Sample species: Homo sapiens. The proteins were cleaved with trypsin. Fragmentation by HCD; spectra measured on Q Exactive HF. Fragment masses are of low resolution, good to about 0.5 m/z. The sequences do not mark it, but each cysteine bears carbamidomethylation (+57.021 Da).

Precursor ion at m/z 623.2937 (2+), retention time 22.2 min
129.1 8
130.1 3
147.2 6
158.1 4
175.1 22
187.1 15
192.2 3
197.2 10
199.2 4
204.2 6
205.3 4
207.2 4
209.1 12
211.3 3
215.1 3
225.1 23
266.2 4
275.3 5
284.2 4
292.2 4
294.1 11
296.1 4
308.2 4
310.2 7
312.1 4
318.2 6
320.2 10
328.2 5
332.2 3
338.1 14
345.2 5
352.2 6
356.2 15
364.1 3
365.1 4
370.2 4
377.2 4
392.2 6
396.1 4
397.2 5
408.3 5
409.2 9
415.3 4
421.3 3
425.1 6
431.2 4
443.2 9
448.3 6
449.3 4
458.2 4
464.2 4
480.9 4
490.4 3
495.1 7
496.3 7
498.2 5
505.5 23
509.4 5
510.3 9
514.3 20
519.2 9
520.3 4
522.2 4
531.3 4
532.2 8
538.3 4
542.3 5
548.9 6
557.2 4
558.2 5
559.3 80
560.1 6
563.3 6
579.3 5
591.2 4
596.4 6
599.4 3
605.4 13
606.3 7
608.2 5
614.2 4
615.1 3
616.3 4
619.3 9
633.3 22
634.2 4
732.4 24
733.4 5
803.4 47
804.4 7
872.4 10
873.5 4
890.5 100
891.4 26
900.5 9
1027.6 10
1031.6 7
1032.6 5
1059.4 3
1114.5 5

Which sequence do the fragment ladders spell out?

The neutral mass calculated from the precursor m/z 623.2937 and charge 2+ is 1244.573 Da.

With water plus a proton (19.018) as the starting point, the y ladder from the C-terminus reads:
y1 175.1: +156.1 = R
y3 448.3: +273.2 = maybe C(+57.02) + L/I, or S + W; order not shown
y4 519.2: +70.9 = A
y5 633.3: +114.1 = N
y6 732.4: +99.1 = V
y7 803.4: +71.0 = A
y8 890.5: +87.1 = S
y9 1027.6: +137.1 = H
y10 1114.5: +86.9 = S
Interval from the last y ion to the full peptide (MH+): 131.1 = M

b series, N-terminal residue first, counted from a proton (1.007):
b(n) 356.2: +355.2 = a gap, not read here
b(n) 443.2: +87.0 = S

Sequence with mass gaps: MSHSAVNA[273.2]R.

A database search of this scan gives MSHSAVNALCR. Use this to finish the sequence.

The gap of 273.2 is LC[Carbamidomethyl], calculated 273.115.
Total: 1244.575 Da calculated, 1244.573 Da from the precursor.

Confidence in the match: 0.99
Fragment ions: y(8) (890.5) | y(7) (803.4) | y(8) 13C (891.4) | y(6) (732.4) | y(9)-H2O^2 (505.5) | y(1) (175.1) | y(5) (633.3) | b(5) or y(9)^2 (514.3) | b(3) (356.2) | b(3)-H2O (338.1) | y(9) (1027.6) | y(8)-H2O (872.4) | y(4) (519.2) | b(4) (443.2) | b(5)-H2O (496.3) | y(7) 13C (804.4) | y(3) (448.3) | b(4)-H2O (425.1) | y(6) 13C (733.4) | y(10) (1114.5) | a(3) (328.2) | y(3)-NH3 (431.2) | a(4) (415.3) | y(1)-NH3 (158.1) | y(5) 13C (634.2)